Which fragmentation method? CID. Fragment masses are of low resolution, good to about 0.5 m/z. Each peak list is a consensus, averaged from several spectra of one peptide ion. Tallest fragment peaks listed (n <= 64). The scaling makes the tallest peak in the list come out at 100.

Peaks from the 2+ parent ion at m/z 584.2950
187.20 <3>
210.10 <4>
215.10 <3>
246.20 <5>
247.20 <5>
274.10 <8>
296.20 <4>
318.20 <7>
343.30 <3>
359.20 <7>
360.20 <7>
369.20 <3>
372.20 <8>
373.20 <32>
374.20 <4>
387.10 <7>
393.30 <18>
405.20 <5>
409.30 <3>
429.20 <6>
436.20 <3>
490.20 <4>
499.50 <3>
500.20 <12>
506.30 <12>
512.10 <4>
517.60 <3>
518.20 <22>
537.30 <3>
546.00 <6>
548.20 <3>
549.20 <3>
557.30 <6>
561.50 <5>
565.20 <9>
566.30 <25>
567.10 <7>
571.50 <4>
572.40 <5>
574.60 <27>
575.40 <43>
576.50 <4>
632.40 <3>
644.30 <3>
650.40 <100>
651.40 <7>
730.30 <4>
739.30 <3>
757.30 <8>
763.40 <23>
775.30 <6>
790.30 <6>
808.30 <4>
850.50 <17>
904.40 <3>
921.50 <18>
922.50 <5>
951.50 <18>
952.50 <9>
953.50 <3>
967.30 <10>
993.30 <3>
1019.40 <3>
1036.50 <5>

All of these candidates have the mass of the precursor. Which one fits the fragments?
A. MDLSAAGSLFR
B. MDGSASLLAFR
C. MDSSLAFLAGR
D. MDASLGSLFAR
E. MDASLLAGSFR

D.

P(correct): 99%
Peak identities: 246.20 is y2, 393.30 is y3, 506.30 is y4, 650.40 is y6, 763.40 is y7, 850.50 is y8, 921.50 is y9, 1036.50 is y10, 247.20 is b2, 318.20 is b3, 405.20 is b4, 518.20 is b5, 775.30 is b8, 922.50 is b9, 632.40 is y6-18, 373.20 is y7-18^2, 387.10 is b4-18, 500.20 is b5-18, 557.30 is b6-18, 644.30 is b7-18, 757.30 is b8-18, 904.40 is b9-18, 575.40 is precursor-18^2, 651.40 is y6 iso1